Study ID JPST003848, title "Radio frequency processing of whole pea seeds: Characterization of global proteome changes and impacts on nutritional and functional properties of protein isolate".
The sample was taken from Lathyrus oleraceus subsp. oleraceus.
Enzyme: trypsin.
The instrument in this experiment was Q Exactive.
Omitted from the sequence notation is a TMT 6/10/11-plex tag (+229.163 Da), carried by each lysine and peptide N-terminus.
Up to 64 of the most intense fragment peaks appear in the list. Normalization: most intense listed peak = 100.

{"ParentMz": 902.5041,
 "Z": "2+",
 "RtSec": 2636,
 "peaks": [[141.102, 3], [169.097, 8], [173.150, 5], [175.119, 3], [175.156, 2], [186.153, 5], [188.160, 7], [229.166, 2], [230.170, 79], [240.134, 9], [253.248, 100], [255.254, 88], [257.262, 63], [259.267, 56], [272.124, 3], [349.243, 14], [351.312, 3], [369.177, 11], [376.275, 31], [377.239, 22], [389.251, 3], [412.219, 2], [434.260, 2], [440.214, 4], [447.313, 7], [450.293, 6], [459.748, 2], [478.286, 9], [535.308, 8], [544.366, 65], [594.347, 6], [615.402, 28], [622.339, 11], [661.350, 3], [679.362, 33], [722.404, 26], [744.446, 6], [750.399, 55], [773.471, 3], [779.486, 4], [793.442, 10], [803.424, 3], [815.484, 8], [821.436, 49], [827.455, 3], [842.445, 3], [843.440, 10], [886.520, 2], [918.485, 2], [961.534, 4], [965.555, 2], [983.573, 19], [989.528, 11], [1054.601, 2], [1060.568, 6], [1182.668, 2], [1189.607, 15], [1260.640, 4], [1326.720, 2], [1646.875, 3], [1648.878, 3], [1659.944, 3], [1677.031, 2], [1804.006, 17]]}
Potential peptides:
- FTGSGAAPAAEAPAK (very strong, 99%)
PTMs: only the fixed ones; Elemental formula: C75[13C]8H132N18[15N]2O24; Share of listed intensity explained: 62%; Protein match: Translation elongation factor EF1B beta/delta subunit guanine nucleotide exchange domain-containing protein (KIW84_020638, A0A9D4Y628); Position in protein: 78-92; Precursor neutral mass: 1802.994 Da
Assigned peaks:
| m/z | ion |
|---|---|
| 141.102 | int(AP-28) |
| 169.097 | int(AP) |
| 230.170 | cleaved tag |
| 240.134 | int(AAP) |
| 272.124 | int(AAE) |
| 349.243 | a1 |
| 369.177 | int(PAAE) |
| 376.275 | y1 |
| 377.239 | b1 |
| 440.214 | int(PAAEA) |
| 447.313 | y2 |
| 450.293 | a2 |
| 478.286 | b2 |
| 535.308 | b3 |
| 544.366 | y3 |
| 594.347 | a4 |
| 615.402 | y4 |
| 622.339 | b4 |
| 661.350 | b5-18 |
| 679.362 | b5 |
| 722.404 | a6 |
| 744.446 | y5 |
| 750.399 | b6 |
| 793.442 | a7 |
| 803.424 | b7-18 |
| 815.484 | y6 |
| 821.436 | b7 |
| 886.520 | y7 |
| 918.485 | b8 |
| 961.534 | a9 |
| 965.555 | y8-18 |
| 983.573 | y8 |
| 989.528 | b9 |
| 1054.601 | y9 |
| 1060.568 | b10 |
| 1182.668 | y11 |
| 1189.607 | b11 |
| 1260.640 | b12 |
| 1326.720 | y13 |
| 1804.006 | parent |